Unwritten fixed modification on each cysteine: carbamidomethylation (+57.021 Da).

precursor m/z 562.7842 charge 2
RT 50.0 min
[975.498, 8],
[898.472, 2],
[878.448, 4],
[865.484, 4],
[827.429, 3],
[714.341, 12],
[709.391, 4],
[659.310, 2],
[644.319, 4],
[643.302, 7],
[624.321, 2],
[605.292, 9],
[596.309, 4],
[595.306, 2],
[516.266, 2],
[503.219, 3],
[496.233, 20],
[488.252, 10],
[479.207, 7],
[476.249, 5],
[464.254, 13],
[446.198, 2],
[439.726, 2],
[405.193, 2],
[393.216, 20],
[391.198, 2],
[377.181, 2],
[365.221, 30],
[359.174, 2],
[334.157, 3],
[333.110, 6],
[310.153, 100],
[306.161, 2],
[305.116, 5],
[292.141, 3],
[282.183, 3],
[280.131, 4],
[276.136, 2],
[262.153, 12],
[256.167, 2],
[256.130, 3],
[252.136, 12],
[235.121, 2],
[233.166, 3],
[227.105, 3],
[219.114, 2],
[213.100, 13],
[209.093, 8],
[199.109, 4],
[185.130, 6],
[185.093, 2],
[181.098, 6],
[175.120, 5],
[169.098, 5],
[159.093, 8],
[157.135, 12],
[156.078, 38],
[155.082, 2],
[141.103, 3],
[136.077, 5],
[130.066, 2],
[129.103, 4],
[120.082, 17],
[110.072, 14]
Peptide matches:
- EPALAFWPGH (99%)
Intensity explained: 64% | Precursor neutral mass: 1123.554 Da | Order not fixed by the main ion series: E1-P2
Ions assigned:
* 310.153 = y(3)
* 156.078 = y(1)
* 496.233 = y(4)
* 393.216 = b(4)-H2O
* 120.082 = imm F
* 110.072 = imm H
* 213.100 = y(2)
* 464.254 = b(5)-H2O
* 714.341 = y(6)
* 157.135 = internal-AL-CO
* 159.093 = imm W
* 209.093 = b(2)-H2O
* 643.302 = y(5)
* 185.130 = internal-AL
* 169.098 = internal-PA
* 199.109 = a(2)
* 280.131 = b(3)-H2O
* 334.157 = internal-FW
* 292.141 = y(3)-H2O
* 282.183 = internal-PAL
* 827.429 = y(7)
* 141.103 = internal-PA-CO
* 227.105 = b(2)
* 405.193 = internal-AFW
* 155.082 = internal-PG
* 256.167 = internal-ALA
* 219.114 = internal-AF
* 306.161 = internal-FW-CO

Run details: Source species: Homo sapiens. Acquired with HCD fragmentation.